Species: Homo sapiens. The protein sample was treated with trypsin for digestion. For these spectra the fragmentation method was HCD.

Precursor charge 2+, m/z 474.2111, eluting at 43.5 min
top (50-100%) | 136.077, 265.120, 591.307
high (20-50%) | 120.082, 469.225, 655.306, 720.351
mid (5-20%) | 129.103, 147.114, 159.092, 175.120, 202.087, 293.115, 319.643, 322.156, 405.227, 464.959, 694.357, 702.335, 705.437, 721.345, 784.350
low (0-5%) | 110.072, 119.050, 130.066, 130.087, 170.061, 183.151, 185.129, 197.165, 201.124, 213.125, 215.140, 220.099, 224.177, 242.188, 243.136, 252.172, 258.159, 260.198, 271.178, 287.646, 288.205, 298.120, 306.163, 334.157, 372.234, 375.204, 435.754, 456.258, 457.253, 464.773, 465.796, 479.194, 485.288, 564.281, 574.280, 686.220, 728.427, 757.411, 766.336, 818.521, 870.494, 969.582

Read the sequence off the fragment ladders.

The precursor has m/z 474.2111 and charge 2+, which gives a neutral mass of 946.408 Da.

y ladder from the C-terminus, baseline water + proton = 19.018:
y1 175.120: +156.102 = R
y2 322.156: +147.036 = M(+15.99)
y3 469.225: +147.069 = F
y4 655.306: +186.081 = W
y5 784.350: +129.044 = E
From: last y ion; to: whole peptide (MH+); difference: 163.06 = Y

b series (read from the N-terminus; start 1.007, a proton):
b2 293.115: +292.108 = a gap (could be E + Y, in either order)
b3 479.194: +186.079 = W
MH+ minus water minus the last b ion: 450.21 = a gap, left open

Assigned peptide YEWFM(ox)R, theoretical mass 946.401 Da.

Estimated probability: 99%
Assignments:
- 136.077: imm Y
- 591.307: y4-64
- 265.120: a2
- 655.306: y4
- 720.351: y5-64
- 469.225: y3
- 120.082: imm F
- 405.227: y3-64
- 159.092: imm W
- 293.115: b2
- 175.120: y1
- 784.350: y5
- 319.643: y4-17^2
- 322.156: y2
- 766.336: y5-18
- 258.159: y2-64
- 306.163: int(WF-28)
- 479.194: b3
- 334.157: int(WF)